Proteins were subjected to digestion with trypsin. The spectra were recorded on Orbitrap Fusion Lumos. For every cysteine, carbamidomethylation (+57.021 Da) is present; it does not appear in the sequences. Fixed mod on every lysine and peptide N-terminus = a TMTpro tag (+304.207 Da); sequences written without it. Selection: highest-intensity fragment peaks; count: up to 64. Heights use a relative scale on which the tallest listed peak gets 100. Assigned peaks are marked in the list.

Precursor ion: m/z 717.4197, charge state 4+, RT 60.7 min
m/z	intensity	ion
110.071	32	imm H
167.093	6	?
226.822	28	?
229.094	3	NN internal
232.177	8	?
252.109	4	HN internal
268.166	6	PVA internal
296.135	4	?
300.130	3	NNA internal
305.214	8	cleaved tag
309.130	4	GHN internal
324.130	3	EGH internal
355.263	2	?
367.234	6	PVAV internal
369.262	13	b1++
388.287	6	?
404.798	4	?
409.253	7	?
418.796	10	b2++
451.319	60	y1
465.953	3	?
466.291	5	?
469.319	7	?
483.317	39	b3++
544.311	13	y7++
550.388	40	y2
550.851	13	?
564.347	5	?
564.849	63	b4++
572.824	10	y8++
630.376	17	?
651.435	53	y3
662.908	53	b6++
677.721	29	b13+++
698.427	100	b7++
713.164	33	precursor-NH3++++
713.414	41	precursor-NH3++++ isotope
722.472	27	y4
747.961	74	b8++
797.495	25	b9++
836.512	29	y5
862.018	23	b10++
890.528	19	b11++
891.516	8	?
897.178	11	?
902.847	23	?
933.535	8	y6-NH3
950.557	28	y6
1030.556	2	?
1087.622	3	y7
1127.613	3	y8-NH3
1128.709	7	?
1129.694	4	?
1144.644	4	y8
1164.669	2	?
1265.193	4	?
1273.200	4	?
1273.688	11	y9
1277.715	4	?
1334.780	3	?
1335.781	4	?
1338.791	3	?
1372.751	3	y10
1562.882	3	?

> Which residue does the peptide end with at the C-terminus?
Lysine, i.e. K.

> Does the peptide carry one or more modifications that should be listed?
No modifications to list.

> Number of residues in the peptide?
A total of 18 residues.

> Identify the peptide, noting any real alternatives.
KVEYPVAVVEGHNNATVK
Chance of being right: 99%

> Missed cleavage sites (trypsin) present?
Missed sites: 1, after K1.

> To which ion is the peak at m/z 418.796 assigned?
m/z 418.796 is identified as b2++, representing the first 2 residues (KV), charge 2+.

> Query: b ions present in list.
b1, b2, b3, b4, b6, b7, b8, b9, b10, b11 and b13.

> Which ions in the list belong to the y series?
y1, y2, y3, y4, y5, y6, y7, y8, y9 and y10.